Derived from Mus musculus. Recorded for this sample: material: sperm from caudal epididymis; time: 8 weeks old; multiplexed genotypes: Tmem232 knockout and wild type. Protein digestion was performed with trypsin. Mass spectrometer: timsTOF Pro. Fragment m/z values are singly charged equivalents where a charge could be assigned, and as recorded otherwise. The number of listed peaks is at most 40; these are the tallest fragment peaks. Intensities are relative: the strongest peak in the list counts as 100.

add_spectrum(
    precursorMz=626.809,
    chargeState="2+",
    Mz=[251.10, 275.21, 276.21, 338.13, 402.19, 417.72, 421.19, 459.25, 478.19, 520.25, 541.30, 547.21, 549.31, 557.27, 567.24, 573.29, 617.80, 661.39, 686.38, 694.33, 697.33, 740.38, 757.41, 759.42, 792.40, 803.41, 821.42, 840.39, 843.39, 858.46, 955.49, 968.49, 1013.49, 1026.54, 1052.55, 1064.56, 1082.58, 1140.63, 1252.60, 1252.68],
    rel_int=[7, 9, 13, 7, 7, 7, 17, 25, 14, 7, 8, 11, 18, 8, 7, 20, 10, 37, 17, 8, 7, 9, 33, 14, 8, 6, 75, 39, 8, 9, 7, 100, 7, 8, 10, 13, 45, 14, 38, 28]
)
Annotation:
459.25 y3
573.29 y4
686.38 y5
757.41 y6
858.46 y7
338.13 b3
567.24 b6
740.38 y6-NH3
478.19 b5-H2O
617.80 precursor-H2O 2+
1252.60 precursor
Likeliest peptide: (pyro)-QPEGTALNHFR
Estimated confidence: 0.99
Theoretical neutral mass: 1251.5996 Da; Matched intensity: 26%; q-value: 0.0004; Organism: Mus musculus; Residues the ladder does not order: Q1-E3, H9-R11